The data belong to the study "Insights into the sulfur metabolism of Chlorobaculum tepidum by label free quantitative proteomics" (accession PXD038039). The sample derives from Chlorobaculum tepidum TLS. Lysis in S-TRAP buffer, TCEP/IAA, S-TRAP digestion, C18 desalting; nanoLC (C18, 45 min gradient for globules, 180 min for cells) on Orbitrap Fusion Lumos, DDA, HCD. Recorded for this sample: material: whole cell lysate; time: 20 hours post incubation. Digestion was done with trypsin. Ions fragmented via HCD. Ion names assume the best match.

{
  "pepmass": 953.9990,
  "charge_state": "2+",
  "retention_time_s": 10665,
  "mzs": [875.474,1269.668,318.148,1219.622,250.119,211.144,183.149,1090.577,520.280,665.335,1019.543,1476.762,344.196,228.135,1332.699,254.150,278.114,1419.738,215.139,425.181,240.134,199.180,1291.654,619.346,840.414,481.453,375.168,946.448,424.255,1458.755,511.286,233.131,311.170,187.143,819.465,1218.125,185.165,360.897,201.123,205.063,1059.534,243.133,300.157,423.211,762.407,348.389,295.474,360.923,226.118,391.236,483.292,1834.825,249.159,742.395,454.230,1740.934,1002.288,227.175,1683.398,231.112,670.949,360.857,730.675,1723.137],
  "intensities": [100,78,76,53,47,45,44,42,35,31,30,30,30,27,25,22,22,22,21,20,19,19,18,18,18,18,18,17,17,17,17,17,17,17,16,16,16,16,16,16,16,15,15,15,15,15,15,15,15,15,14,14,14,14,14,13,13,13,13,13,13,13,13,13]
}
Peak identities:
y3 391.236
y4 520.280
y5 619.346
y7 819.465
y9 1019.543
y10 1090.577
y11 1219.622
y12 1332.699
y13 1419.738
y14 1476.762
b3 318.148
y14-H2O 1458.755
b3-CH4SO 254.150
b5-CH4SO 424.255
b6-CH4SO 511.286
internal-GM[Oxidation]LG 375.168
Ranking:
1) IGM[Oxidation]LGSLEAAETVVELMK | very strong, 99%
Mods: oxidation on M3
Chemical formula: C82H143N19O28S2
Monoisotopic mass: 1905.9791 Da
Precursor mass error: +2.3 ppm
Explained intensity: 31%
Cleavages seen: 11 of 17
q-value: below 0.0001
From protein: hydroxymethylpyrimidine kinase (thiD, Q8KD78)
Position in protein: 80-97
Observed mass: 1905.983 Da